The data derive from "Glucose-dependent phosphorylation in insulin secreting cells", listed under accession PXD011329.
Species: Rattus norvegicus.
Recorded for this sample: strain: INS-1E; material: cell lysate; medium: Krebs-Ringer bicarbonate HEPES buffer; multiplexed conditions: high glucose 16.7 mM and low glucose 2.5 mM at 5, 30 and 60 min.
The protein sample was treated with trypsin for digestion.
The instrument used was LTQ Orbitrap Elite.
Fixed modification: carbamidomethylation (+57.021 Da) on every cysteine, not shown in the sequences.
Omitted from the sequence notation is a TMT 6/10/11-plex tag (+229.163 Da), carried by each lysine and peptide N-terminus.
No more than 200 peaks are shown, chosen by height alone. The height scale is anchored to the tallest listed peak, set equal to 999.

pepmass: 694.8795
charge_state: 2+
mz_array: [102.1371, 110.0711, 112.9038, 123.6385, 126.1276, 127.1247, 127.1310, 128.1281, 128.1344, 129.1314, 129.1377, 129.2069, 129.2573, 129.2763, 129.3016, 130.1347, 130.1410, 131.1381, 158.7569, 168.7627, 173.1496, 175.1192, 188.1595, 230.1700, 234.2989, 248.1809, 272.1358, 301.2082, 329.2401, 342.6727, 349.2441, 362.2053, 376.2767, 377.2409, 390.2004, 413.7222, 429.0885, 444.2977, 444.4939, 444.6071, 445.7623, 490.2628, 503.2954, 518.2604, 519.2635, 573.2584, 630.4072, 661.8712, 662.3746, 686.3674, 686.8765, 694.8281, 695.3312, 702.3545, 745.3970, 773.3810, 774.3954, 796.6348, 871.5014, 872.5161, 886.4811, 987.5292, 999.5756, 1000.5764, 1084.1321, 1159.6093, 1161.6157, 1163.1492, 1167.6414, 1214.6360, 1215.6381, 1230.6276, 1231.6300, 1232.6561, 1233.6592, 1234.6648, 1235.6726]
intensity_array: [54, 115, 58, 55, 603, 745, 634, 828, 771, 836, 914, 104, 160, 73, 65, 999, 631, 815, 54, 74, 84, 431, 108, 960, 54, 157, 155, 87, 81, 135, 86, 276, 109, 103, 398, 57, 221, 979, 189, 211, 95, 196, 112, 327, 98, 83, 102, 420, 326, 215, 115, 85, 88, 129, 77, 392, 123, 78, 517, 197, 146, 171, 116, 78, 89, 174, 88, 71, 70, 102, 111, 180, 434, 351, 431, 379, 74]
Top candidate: CQPSAITLNR, probability 99%
Modifications: only the fixed ones
Monoisotopic mass: 1387.7445 Da
Error: -0.0 ppm
Explained intensity: 63%
Cleavages seen: 7 of 9
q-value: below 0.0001
Protein's organism: Rattus norvegicus
Measured neutral mass: 1387.744 Da
Residues the ladder does not order: P3-S4, L8-N9
Peak annotations:
  126.1276 tag reporter
  127.1247 tag reporter
  127.1310 tag reporter
  128.1281 tag reporter
  128.1344 tag reporter
  129.1314 tag reporter
  129.1377 tag reporter
  130.1347 tag reporter
  130.1410 tag reporter
  131.1381 tag reporter
  175.1192 y1
  230.1700 cleaved tag
  272.1358 y2-NH3
  362.2053 a1
  390.2004 b1
  490.2628 a2
  503.2954 y4
  518.2604 b2
  519.2635 b2 iso1
  686.3674 prec-NH3 2+
  702.3545 b4
  773.3810 b5
  871.5014 y8
  886.4811 b6
  987.5292 b7
  999.5756 y9
  1000.5764 y9 iso1
  1214.6360 b9
  1215.6381 b9 iso1